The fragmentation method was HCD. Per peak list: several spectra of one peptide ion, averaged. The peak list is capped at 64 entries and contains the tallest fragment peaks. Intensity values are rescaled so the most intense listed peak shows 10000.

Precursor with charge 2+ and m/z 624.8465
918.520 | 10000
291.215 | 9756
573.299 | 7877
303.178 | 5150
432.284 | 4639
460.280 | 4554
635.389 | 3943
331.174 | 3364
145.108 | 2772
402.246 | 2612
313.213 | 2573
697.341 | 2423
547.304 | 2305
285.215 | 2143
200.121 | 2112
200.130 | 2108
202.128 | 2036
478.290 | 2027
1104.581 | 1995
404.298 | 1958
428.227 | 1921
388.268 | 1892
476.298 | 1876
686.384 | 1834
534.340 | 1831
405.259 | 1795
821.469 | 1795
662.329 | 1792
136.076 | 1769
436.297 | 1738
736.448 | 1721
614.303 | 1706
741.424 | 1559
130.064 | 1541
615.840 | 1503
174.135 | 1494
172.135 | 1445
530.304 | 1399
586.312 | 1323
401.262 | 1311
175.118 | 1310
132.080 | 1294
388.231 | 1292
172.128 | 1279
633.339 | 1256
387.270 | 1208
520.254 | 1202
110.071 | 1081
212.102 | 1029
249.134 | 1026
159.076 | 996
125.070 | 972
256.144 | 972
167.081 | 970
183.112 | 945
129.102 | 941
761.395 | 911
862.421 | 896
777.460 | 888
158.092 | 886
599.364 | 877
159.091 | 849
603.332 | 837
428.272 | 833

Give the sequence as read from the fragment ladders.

Neutral mass 1247.678 Da (precursor m/z 624.8465, 2+).

y series, reading in from the C-terminus, initial value water plus a proton (19.018):
y1 175.118: +156.100 = R
y3 387.270: +212.152 = possibly L/I + V (order not shown)
y4 534.340: +147.070 = F
y5 635.389: +101.049 = T
y6 821.469: +186.080 = W
y7 918.520: +97.051 = P
Interval from the last y ion to the full peptide (MH+): 330.17 = possibly W, or A + D, or E + G, after taking off the terminal +144.10 (order not shown)

Starting from a proton (1.007), the b series reads from the N-terminus:
b1 202.128: +201.121 = G with the terminal +144.10
b2 331.174: +129.046 = E
b3 428.227: +97.053 = P
b4 614.303: +186.076 = W
b6 862.421: +248.118 = possibly F + T (order not shown)
MH+ - H2O - last b ion: 368.25 = residues not identified by this step

The steps fix [+144.1021]-GEPWTF<212.152>R, where a mass stands for residues that they leave open.

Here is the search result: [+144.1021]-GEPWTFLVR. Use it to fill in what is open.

Gap 212.152 -> LV (212.152)
Whole peptide: calculated 1247.678 Da, measured 1247.678.

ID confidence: near certain, 99%
Peak labels: intact tag at 145.108; y1-NH3 at 158.092; immonium W at 159.091; a1 at 174.135; y1 at 175.118; b1 at 202.128; a2 at 303.178; b2 at 331.174; y3 at 387.270; b3 at 428.227; y4 at 534.340; a4 at 586.312; b4 at 614.303; precursor-H2O^2+ at 615.840; y5 at 635.389; b5-H2O at 697.341; y6 at 821.469; b6 at 862.421; y7 at 918.520